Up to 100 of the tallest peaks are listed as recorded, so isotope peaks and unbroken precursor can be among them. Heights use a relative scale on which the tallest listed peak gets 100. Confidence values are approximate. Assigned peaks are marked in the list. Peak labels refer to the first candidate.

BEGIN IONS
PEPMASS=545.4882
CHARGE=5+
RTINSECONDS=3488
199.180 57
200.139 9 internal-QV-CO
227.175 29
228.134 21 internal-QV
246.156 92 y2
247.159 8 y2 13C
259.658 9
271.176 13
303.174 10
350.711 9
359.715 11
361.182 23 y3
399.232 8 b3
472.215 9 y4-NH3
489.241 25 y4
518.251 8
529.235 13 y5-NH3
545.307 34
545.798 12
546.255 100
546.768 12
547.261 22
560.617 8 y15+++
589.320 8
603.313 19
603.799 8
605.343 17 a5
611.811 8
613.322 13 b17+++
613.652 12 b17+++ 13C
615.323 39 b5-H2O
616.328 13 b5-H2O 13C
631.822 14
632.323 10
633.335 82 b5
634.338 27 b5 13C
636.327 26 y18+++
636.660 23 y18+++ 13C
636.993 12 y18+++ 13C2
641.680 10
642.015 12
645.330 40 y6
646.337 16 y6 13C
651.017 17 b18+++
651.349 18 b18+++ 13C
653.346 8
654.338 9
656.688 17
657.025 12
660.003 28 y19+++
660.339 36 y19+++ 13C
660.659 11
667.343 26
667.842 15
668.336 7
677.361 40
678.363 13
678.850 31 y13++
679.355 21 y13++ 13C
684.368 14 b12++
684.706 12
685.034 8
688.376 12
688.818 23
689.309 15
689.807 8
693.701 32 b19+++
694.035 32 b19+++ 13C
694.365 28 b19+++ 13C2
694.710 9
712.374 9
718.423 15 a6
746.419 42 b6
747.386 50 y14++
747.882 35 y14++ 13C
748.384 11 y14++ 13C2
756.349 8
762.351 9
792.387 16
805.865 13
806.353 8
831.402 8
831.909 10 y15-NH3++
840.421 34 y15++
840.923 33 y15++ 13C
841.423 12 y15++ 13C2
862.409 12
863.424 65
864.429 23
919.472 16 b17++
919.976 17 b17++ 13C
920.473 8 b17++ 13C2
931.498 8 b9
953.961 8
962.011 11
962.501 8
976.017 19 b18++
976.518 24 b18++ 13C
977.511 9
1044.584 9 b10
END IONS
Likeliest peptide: IREFSLAGGIWHGRAEGLQVGQDAR - 99%
Elemental formula: C119H187N39O35
Monoisotopic mass: 2722.4052 Da
Share of listed intensity explained: 57%
Precursor neutral mass: 2722.405 Da
Residues whose order the peaks leave open: I1-E3, F4-S5, G13-G17, V20-G21, A24-R25

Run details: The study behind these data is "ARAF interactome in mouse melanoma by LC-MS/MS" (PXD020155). Sample species: Mus musculus. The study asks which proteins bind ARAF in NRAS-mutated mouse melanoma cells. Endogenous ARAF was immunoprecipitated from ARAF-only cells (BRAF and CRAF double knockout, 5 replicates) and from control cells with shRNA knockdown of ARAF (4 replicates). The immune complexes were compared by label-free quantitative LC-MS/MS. Experimental condition: strain: NRAS-mutated mouse melanoma cells; material: cultured melanoma cells; medium: HAM F-12 with 10% fetal bovine serum; extract: anti-ARAF immunoprecipitation, on-bead tryptic digest. The digestion used trypsin. Fragmentation was carried out by HCD, with Q Exactive HF-X as the instrument.